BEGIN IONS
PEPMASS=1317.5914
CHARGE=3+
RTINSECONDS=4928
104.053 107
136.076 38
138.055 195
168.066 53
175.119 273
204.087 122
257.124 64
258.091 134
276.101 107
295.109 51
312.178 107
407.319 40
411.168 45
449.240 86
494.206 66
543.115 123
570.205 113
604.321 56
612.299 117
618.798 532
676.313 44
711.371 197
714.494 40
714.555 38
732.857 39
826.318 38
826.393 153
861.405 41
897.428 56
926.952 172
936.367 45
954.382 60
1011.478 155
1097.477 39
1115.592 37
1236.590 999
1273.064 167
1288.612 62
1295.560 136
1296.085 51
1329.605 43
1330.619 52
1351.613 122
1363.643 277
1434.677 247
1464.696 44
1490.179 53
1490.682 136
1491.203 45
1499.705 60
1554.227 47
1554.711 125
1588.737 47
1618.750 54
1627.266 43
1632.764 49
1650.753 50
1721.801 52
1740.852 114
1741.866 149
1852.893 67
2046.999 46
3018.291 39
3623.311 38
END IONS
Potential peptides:
#1 GSMYMQQQQ[Deamidated]PLLSTQDFNMAADIDPQNADVYHHR (fairly confident)
#2 GSMYMQQQQPLLSTQDFNMAADIDPQNADVYHHR as its M+1 isotope (doubtful)
Either deamidation, or the instrument picked a heavier isotope.
Modified residues: deamidation on Q9; Chemical formula: C168H252N48O57S3; Theoretical neutral mass: 3949.7458 Da; Mass error: +1.7 ppm; Cleavages seen: 21 of 33; Organism: Homo sapiens; Measured neutral mass: 3949.752 Da
Fragment ions, assuming the first:
y10: 1236.59
y10^2+: 618.80
y1: 175.12
y25^2+: 1434.68
y5: 711.37
y22^2+: 1273.06
y8: 1011.48
y6: 826.39
y26-NH3^2+: 1490.68
b3-H2O: 258.09
y27-NH3^2+: 1554.71
y11: 1351.61
y4: 612.30
b5: 570.21
b3: 276.10
M immonium: 104.05
y2: 312.18
y3: 449.24
internal QQ: 257.12
b8: 954.38
y7: 897.43
y28-NH3^2+: 1618.75
y26-H2O^2+: 1490.18
y15: 1721.80
internal MY: 295.11
y14: 1650.75
y14-H2O: 1632.76
y27-H2O^2+: 1554.23
b8-H2O: 936.37
y11^2+: 676.31
y12: 1464.70
y28^2+: 1627.27
y23^2+: 1329.61
y15^2+: 861.41
y12^2+: 732.86
b7: 826.32
Y immonium: 136.08

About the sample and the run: Source species: Homo sapiens. Conditions of this sample: material: bladder tissue; method: LC-MS/MS, Q Exactive HF. The peptides result from digestion with trypsin. Tandem mass spectra were obtained by HCD.